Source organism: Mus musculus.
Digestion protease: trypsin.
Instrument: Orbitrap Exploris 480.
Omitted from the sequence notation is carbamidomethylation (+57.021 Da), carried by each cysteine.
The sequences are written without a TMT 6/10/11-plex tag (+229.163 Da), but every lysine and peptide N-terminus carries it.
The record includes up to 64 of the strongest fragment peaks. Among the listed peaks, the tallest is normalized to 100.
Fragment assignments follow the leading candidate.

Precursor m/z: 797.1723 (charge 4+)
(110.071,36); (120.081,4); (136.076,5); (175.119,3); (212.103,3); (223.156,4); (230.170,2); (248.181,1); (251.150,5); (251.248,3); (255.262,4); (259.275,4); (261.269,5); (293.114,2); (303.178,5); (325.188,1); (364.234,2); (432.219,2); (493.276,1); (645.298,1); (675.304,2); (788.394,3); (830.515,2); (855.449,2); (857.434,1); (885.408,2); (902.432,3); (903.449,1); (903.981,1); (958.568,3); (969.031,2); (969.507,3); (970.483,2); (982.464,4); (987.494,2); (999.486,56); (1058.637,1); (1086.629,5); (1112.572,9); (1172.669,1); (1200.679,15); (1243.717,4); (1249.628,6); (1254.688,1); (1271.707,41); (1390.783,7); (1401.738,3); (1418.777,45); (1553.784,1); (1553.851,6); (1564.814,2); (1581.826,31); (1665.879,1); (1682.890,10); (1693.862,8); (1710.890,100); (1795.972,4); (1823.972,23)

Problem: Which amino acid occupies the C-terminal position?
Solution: It is arginine (R).

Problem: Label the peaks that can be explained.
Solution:
175.119 y1 +R
303.178 y2 +Q
432.219 y3 +E
675.304 y5 +NE
788.394 y6 +L
902.432 y7 +N
999.486 y8 +P
1112.572 y9 +L
1249.628 y10 +H
830.515 b3 +NKE
958.568 b4 +Q
1086.629 b5 +Q
1200.679 b6 +N
1271.707 b7 +A
1418.777 b8 +F
1581.826 b9 +Y
1710.890 b10 +E
1823.972 b11 +I
969.031 b12^2 +L
885.408 y7-NH3
982.464 y8-NH3
1254.688 b7-NH3
1401.738 b8-NH3
1564.814 b9-NH3
1693.862 b10-NH3
903.981 b11-NH3^2
1058.637 a5
1243.717 a7
1390.783 a8
1553.851 a9
1682.890 a10
1795.972 a11
212.103 int(PN)
223.156 int(LH-CO)
251.150 int(LH)
293.114 int(YE)
325.188 int(LPN)
364.234 int(ILH)
493.276 int(EILH)
110.071 immonium H
120.081 immonium F
136.076 immonium Y
230.170 whole tag

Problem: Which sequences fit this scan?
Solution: NKEQQNAFYEILHLPNLNEEQR, 0.99

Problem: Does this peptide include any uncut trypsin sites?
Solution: 1 left uncut: after K2.

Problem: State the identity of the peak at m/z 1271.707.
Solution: Peak at m/z 1271.707, assigned b7: the first 7 residues (NKEQQNA), charge 1+.

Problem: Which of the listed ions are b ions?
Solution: b3, b4, b5, b6, b7, b8, b9, b10, b11 and b12.

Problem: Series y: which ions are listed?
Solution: y1, y2, y3, y5, y6, y7, y8, y9 and y10.